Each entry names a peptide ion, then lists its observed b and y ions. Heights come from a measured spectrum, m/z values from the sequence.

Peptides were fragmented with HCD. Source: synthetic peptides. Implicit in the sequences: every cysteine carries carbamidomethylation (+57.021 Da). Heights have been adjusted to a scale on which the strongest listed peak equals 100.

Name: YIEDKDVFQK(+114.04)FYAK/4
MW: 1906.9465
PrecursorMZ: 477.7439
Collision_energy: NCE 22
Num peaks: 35
147.11 27 y1+
218.15 29 y2+
264.64 4 y4++
277.15 49 b2+
325.16 2 b5++
381.21 41 y3+
382.21 9 y8+++
382.68 4 b6++
385.71 10 y5++
406.20 9 b3+
432.21 4 b7++
449.74 24 y6++
460.90 16 b10+++
463.25 15 y10+++
501.59 17 y11+++
505.75 9 b8++
509.92 3 b11+++
521.22 2 b4+
523.28 29 y7++
528.28 67 y4+
544.61 100 y12+++
569.77 7 b9++
572.81 7 y8++
582.30 77 y13+++
587.95 3 b13+++
630.32 6 y9++
649.32 5 b5+
751.89 10 y11++
764.35 8 b6+
770.42 28 y5+
816.41 14 y12++
863.41 10 b7+
881.43 2 b13++
898.48 6 y6+
1010.48 4 b8+

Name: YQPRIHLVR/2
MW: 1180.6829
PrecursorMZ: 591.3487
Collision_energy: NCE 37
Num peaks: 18
175.12 100 y1+
274.19 9 y2+
292.13 30 b2+
387.27 10 y3+
398.22 23 b6++
445.79 36 y7++
454.76 10 b7++
504.29 10 b8++
509.82 3 y8++
524.33 21 y4+
545.28 10 b4+
637.41 23 y5+
658.37 6 b5+
793.52 2 y6+
795.43 32 b6+
890.57 8 y7+
908.51 21 b7+
1007.58 21 b8+

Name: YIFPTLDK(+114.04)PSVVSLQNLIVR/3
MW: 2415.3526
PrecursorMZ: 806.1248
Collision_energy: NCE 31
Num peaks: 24
175.12 15 y1+
274.19 11 y2+
277.15 100 b2+
371.73 3 y6++
387.27 10 y3+
424.22 15 b3+
428.27 4 y7++
500.36 10 y4+
614.40 27 y5+
662.90 7 y12++
742.46 49 y6+
783.97 13 y13++
841.48 3 y14++
855.54 23 y7+
898.03 5 y15++
942.57 81 y8+
948.55 6 y16++
997.08 82 y17++
1041.64 40 y9+
1070.61 49 y18++
1092.57 3 b8+
1140.71 4 y10+
1227.74 7 y11+
1324.79 47 y12+

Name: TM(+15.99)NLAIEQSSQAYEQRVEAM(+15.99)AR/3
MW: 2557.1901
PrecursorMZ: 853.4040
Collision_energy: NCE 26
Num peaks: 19
175.12 3 y1+
249.09 34 b2+
363.13 27 b3+
464.23 3 y4+
476.22 27 b4+
547.25 19 b5+
660.34 6 b6+
670.32 4 y11++
734.35 3 y12++
777.87 8 y13++
789.38 6 b7+
821.39 25 y14++
885.42 29 y15++
949.94 77 y16++
1004.47 3 b9+
1006.48 73 y17++
1042.00 100 y18++
1098.54 19 y19++
1155.56 44 y20++

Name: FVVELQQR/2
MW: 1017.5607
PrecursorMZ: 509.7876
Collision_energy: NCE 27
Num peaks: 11
175.12 3 y1+
247.14 51 b2+
303.18 4 y2+
346.21 6 b3+
386.72 10 y6++
431.24 11 y3+
475.26 3 b4+
544.32 24 y4+
673.36 39 y5+
772.43 100 y6+
871.50 5 y7+

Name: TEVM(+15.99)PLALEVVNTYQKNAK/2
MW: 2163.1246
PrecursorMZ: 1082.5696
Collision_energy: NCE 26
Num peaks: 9
477.20 50 b4+
758.38 25 b7+
844.47 100 y15++
917.99 50 y16++
967.52 50 y17++
1065.57 25 y9+
1293.68 25 y11+
1406.76 50 y12+
1687.94 25 y15+

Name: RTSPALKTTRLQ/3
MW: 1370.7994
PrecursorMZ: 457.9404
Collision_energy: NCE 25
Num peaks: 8
373.73 21 y6++
428.26 7 b8++
513.28 50 b5+
517.31 21 y4+
613.37 7 b11++
618.36 100 y5+
626.36 86 b6+
746.45 29 y6+

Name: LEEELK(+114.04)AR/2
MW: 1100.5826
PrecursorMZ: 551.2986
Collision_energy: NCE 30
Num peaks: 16
175.12 8 y1+
243.13 52 b2+
246.16 18 y2+
301.19 2 y4++
372.18 10 b3+
428.72 2 b6++
430.24 3 y6++
488.29 30 y3+
494.76 5 y7++
501.22 7 b4+
601.38 31 y4+
614.30 2 b5+
730.42 32 y5+
856.44 2 b6+
859.46 100 y6+
988.51 24 y7+

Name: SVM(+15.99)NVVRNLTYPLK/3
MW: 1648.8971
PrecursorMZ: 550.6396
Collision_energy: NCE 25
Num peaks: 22
147.11 2 y1+
187.11 16 b2+
334.14 3 b3+
357.25 5 y3+
401.72 1 b7++
448.19 1 b4+
458.74 2 b8++
502.80 6 y8++
515.28 3 b9++
520.31 3 y4+
547.25 3 b5+
552.33 15 y9++
565.80 1 b10++
601.87 4 y10++
621.36 8 y5+
646.32 2 b6+
647.33 2 b11++
658.89 22 y11++
732.41 100 y12++
781.94 2 y13++
848.49 2 y7+
916.47 2 b8+